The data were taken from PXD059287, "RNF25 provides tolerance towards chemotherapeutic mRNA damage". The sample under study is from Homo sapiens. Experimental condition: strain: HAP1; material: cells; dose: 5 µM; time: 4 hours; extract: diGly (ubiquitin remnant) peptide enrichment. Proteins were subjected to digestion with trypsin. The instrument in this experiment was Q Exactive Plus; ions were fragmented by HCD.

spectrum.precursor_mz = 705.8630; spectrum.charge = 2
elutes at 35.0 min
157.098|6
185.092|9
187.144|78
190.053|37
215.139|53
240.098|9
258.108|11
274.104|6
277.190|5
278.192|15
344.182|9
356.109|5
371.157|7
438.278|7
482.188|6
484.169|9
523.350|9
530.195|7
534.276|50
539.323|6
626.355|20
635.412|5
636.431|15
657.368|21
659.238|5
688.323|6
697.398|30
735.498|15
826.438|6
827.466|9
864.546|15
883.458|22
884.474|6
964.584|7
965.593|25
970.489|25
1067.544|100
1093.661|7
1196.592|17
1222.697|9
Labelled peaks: 157.10 int(PS-CO), 185.09 int(PS), 187.14 a2, 215.14 b2, 240.10 int(GEA-H2O), 258.11 int(GEA), 274.10 int(SGE), 344.18 b3, 371.16 int(EPSG), 438.28 y4, 534.28 y11²⁺, 539.32 y5, 626.36 y6, 697.40 y7, 826.44 y8, 883.46 y9, 970.49 y10, 1067.54 y11, 1196.59 y12
Putative peptide: TLEPSGEASTSLGR[+6.0201]
Reliability: 99%
Modified residues: a heavy SILAC label on R14
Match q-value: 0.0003
Source protein: BLOC-2 complex member HPS6 (HPS6, Q86YV9)
Position in protein: 167-180
Observed mass: 1409.711 Da
Order taken from the database: T1-L2, S11-R14